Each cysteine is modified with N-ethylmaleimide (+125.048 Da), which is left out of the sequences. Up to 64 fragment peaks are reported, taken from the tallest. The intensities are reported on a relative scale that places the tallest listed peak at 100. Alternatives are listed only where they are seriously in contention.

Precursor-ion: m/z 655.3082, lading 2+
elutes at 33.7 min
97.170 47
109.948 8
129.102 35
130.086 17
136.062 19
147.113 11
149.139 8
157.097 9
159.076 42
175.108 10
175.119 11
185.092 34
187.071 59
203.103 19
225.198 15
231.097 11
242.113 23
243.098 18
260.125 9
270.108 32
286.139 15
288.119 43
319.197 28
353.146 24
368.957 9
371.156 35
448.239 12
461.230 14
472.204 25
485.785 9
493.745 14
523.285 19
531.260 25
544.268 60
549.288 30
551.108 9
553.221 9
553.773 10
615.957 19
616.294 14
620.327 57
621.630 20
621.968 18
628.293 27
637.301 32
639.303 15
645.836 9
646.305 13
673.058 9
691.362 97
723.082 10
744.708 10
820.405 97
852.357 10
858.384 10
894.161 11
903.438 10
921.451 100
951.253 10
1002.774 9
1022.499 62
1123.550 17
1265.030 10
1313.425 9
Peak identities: 129.102: y1-H2O | 130.086: y1-NH3 | 147.113: y1 | 159.076: a2 | 175.108: internal-TT-CO | 185.092: internal-TT-H2O | 187.071: b2 | 203.103: internal-TT | 231.097: internal-TE | 260.125: a3 | 270.108: b3-H2O | 288.119: b3 | 319.197: y3 | 371.156: b4-H2O | 448.239: y4 | 461.230: y9 2+ | 472.204: b5-H2O | 549.288: y5 | 620.327: y6 | 646.305: prec-H2O 2+ | 691.362: y7 | 820.405: y8 | 903.438: y9-H2O | 921.451: y9 | 1022.499: y10 | 1123.550: y11
Call: DATTTEAATETAK
Estimated confidence: confident, 99%
Next best: none close
Molecular formula: C52H88N14O25; Theoretical neutral mass: 1308.6045 Da; Precursor mass error: -2.0 ppm; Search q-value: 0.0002; Neutral mass: 1308.602 Da; Order taken from the database: D1-A2, T11-A12

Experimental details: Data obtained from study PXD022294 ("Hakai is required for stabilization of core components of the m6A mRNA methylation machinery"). The biological material was derived from Drosophila melanogaster. Sample conditions: strain: S2R+; material: cells; genotype: control knockdown (lacZ dsRNA). Digestion of the proteins employed trypsin. For these measurements the instrument was Q Exactive Plus and fragmentation was done by HCD.